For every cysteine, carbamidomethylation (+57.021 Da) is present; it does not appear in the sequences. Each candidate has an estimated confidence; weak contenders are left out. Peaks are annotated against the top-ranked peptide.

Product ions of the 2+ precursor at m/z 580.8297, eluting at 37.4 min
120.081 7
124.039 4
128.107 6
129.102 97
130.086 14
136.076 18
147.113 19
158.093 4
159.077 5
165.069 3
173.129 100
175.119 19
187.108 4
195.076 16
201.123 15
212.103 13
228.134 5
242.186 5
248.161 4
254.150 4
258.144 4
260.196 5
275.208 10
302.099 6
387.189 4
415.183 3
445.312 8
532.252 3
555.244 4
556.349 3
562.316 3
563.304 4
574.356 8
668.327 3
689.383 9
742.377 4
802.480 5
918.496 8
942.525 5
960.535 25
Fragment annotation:
147.113,y1 +K
275.208,y2 +K
445.312,y4 +GL
574.356,y5 +E
689.383,y6 +D
960.535,y9 +GTI
201.123,b2 +SI
258.144,b3 +G
129.102,y1-H2O
130.086,y1-NH3
556.349,y5-H2O
942.525,y9-H2O
173.129,a2
159.077,internal-GT
242.186,internal-LK
302.099,internal-DEG
387.189,internal-GTID
415.183,internal-IDEG
Interpretation: SIGTIDEGLKK
P(correct): 0.99
Elemental formula: C50H89N13O18 | Calculated mass: 1159.6449 Da | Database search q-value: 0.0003 | From protein: Flagellin (TDE_1477, Q73MN1) | Residues: 199-209 | Order taken from the database: S1-I2, T4-I5, G8-L9

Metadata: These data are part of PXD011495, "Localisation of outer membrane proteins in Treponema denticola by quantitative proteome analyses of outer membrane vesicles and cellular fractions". Sample species: Treponema denticola ATCC 35405. The sample: strain: ATCC 35405. The proteins had been digested by trypsin. These spectra were measured on Q Exactive.